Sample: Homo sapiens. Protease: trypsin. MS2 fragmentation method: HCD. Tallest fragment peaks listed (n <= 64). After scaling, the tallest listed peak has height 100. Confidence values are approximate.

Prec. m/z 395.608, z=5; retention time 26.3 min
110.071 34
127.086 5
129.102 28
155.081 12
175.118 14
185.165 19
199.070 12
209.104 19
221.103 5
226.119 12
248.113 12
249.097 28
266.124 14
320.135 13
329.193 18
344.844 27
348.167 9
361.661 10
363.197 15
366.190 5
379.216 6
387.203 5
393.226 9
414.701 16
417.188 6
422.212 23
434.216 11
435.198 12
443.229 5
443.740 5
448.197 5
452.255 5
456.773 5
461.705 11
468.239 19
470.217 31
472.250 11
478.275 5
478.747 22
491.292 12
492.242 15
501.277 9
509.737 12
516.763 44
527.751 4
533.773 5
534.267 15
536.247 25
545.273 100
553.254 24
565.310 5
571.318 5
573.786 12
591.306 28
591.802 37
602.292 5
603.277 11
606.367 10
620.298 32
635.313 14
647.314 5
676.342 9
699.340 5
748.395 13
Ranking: no peptide assigned
Neutral mass: 1973.004 Da